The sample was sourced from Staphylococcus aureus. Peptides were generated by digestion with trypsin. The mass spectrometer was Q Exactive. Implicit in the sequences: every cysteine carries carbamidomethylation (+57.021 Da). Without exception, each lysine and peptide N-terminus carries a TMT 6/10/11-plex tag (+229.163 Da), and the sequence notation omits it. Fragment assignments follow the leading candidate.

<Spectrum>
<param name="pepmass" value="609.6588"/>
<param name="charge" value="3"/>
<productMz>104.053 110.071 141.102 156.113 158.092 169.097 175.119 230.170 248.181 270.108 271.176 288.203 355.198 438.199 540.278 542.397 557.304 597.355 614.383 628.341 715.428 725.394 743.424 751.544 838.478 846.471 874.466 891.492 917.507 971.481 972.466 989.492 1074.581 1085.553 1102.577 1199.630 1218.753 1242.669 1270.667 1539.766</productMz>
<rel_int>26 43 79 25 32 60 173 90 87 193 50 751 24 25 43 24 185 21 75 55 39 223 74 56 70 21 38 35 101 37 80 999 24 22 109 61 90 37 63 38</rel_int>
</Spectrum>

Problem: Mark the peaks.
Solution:
| m/z | ion |
|---|---|
| 104.053 | immonium M |
| 141.102 | internal PA-CO |
| 158.092 | y1-NH3 |
| 169.097 | internal PA |
| 175.119 | y1 |
| 230.170 | intact tag |
| 270.108 | internal PGD |
| 271.176 | y2-NH3 |
| 288.203 | y2 |
| 438.199 | internal PAPGD |
| 540.278 | y5-NH3 |
| 557.304 | y5 |
| 597.355 | b3-NH3 |
| 614.383 | b3 |
| 628.341 | y6 |
| 715.428 | a4 |
| 725.394 | y7 |
| 743.424 | b4 |
| 838.478 | y8 |
| 846.471 | a5 |
| 874.466 | b5 |
| 971.481 | b6-H2O |
| 972.466 | b6-NH3 |
| 989.492 | b6 |
| 1074.581 | a7 |
| 1085.553 | b7-NH3 |
| 1102.577 | b7 |
| 1199.630 | b8 |
| 1242.669 | a9 |
| 1270.667 | b9 |
| 1539.766 | b12 |

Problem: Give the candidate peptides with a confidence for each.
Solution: IRDEMDIPAPGDIR [secure, 99%]

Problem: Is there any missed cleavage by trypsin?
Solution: The count is 1, after R2.

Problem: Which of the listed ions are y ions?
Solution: y1, y2, y5, y6, y7 and y8.

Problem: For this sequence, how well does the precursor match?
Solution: The calculated value is m/z 609.6593, and the resulting error is -0.7 ppm.

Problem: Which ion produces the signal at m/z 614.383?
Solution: m/z 614.383 is b3: the first 3 residues (IRD), charge 1+.